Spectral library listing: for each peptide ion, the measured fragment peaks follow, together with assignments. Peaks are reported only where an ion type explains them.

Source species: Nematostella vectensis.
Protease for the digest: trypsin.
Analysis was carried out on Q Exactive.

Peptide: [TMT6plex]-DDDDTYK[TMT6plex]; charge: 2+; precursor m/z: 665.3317
<pre>
136.075 <3> [Imm-Y]
230.169 <100> [intact tag]
345.196 <23> [b(1)]
376.275 <40> [y(1)]
460.223 <38> [b(2)]
539.338 <17> [y(2)]
575.249 <48> [b(3)]
622.373 <2> [y(3)-H2O]
640.384 <55> [y(3)]
656.326 <15> [prec-H2O 2+]
690.276 <66> [b(4)]
755.411 <26> [y(4)]
763.330 <5> [a(5)]
773.311 <4> [b(5)-H2O]
791.324 <16> [b(5)]
852.428 <3> [y(5)-H2O]
870.437 <19> [y(5)]
926.391 <11> [a(6)]
936.376 <6> [b(6)-H2O]
954.385 <13> [b(6)]
985.464 <15> [y(6)]
</pre>
Estimated confidence: 99%

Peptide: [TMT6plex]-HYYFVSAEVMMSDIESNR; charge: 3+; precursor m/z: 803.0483
<pre>
102.055 <23> [Imm-E]
104.053 <21> [Imm-M]
110.071 <19> [Imm-H]
120.081 <50> [Imm-F]
136.075 <42> [Imm-Y]
158.091 <7> [y(1)-NH3]
159.076 <22> [int SA]
175.118 <25> [y(1)]
201.086 <14> [int AE]
201.123 <10> [int EV-CO]
229.118 <11> [int EV]
230.169 <49> [intact tag]
272.134 <7> [y(2)-NH3]
288.118 <19> [int SAE]
367.228 <22> [b(1)]
376.193 <26> [y(3)]
505.233 <9> [y(4)]
530.290 <42> [b(2)]
618.318 <45> [y(5)]
665.358 <25> [a(3)]
693.353 <90> [b(3)]
733.345 <18> [y(6)]
812.426 <30> [a(4)]
820.376 <43> [y(7)]
840.421 <100> [b(4)]
911.495 <11> [a(5)]
939.489 <50> [b(5)]
951.417 <41> [y(8)]
1008.510 <88> [b(6)-H2O]
1026.521 <32> [b(6)]
1079.547 <35> [b(7)-H2O]
1082.456 <39> [y(9)]
1097.558 <15> [b(7)]
1181.524 <14> [y(10)]
1226.599 <43> [b(8)]
</pre>
Estimated confidence: 99%

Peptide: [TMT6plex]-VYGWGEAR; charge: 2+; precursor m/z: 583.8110
<pre>
102.055 <12> [Imm-E]
112.087 <12> [Imm-R-NH3]
136.075 <8> [Imm-Y]
157.108 <4> [y(1)-H2O]
158.092 <23> [y(1)-NH3]
175.118 <67> [y(1)]
187.071 <9> [int GE]
229.129 <18> [y(2)-NH3]
230.169 <100> [intact tag]
244.107 <6> [int GW]
246.155 <91> [y(2)]
258.108 <2> [int GEA]
301.242 <33> [a(1)]
329.237 <35> [b(1)]
373.149 <3> [int WGE]
415.192 <6> [y(4)-NH3]
432.218 <5> [y(4)]
464.191 <4> [int YGWG]
464.305 <4> [a(2)]
492.300 <16> [b(2)]
549.321 <21> [b(3)]
574.802 <3> [prec-H2O 2+]
601.269 <3> [y(5)-NH3]
618.297 <3> [y(5)]
658.291 <3> [y(6)-NH3]
675.319 <13> [y(6)]
707.405 <12> [a(4)]
735.400 <13> [b(4)]
792.421 <33> [b(5)]
821.354 <4> [y(7)-NH3]
838.381 <38> [y(7)]
893.468 <17> [a(6)]
921.463 <33> [b(6)]
</pre>
Estimated confidence: 99%